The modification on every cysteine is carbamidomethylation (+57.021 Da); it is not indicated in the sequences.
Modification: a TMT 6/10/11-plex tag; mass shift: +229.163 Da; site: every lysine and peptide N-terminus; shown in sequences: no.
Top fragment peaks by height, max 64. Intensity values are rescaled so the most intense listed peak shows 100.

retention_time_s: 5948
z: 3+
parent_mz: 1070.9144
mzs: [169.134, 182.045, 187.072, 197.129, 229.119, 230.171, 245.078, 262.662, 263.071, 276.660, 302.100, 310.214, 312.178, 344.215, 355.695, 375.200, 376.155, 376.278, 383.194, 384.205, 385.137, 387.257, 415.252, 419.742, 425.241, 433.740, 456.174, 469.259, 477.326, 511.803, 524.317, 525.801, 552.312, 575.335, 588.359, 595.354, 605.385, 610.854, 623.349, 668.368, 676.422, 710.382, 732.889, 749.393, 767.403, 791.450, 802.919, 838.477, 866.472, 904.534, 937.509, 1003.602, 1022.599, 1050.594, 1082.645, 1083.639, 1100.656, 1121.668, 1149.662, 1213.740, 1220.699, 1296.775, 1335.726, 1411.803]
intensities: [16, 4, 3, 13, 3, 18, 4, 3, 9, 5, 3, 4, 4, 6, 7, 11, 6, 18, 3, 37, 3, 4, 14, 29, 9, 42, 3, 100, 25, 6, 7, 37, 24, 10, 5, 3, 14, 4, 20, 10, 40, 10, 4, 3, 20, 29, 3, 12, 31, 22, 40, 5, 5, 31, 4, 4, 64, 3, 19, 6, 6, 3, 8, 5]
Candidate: NAHASGVALVADEGTIDM[Oxidation]LPVIDAQTK
Certainty: 99%
Alternative assignments: none found
Mods: oxidation on M18
Formula: C133[13C]8H234N34[15N]2O46S
Mass error: +6.4 ppm
Matched intensity: 94%
Protein match: Uncharacterized protein (Dhaf_1263, B8G1A5)
Position in protein: 58-84
Taxon: Desulfitobacterium hafniense
Fragment assignments: 469.259 -> b8++ | 1100.656 -> y8 | 433.740 -> b7++ | 676.422 -> y4 | 937.509 -> b8 | 384.205 -> b6++ | 525.801 -> b9++ | 1050.594 -> b9 | 866.472 -> b7 | 791.450 -> y5 | 477.326 -> y2 | 552.312 -> b3 | 904.534 -> y6 | 623.349 -> b4 | 767.403 -> b6 | 1149.662 -> b10 | 230.171 -> tag ion | 376.278 -> y1 | 169.134 -> PV-CO internal | 605.385 -> y3 | 415.252 -> b2 | 197.129 -> PV internal | 838.477 -> a7 | 375.200 -> b6-H2O++ | 575.335 -> b10++ | 710.382 -> b5 | 668.368 -> b12++ | 263.071 -> DM[Oxidation] internal | 425.241 -> PVID internal | 1335.726 -> b12 | 524.317 -> a3 | 355.695 -> b5++ | 1220.699 -> b11 | 344.215 -> b1 | 1213.740 -> y9 | 376.155 -> IDM[Oxidation] internal | 276.660 -> b3++ | 588.359 -> y3-NH3 | 1411.803 -> y11-CH4SO | 1022.599 -> a9 | 1003.602 -> y7 | 312.178 -> b4++ | 387.257 -> a2 | 1083.639 -> y8-NH3 | 1082.645 -> y8-H2O | 610.854 -> b11++ | 310.214 -> LPV internal | 732.889 -> b13++ | 245.078 -> DE internal | 187.072 -> AD internal | 802.919 -> b15-H2O++ | 229.119 -> ID internal | 595.354 -> a4 | 1296.775 -> y10-CH4SO | 749.393 -> b6-H2O | 1121.668 -> a10 | 302.100 -> DEG internal

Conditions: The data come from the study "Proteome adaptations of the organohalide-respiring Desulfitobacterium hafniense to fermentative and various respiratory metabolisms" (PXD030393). Sample source (organism): Desulfitobacterium hafniense DCB-2. Experimental condition: strain: DCB-2; material: cells; extract: OFF-Gel peptide fraction; fraction: 01. Digestion was done with trypsin. These are HCD spectra acquired on Orbitrap Fusion Lumos.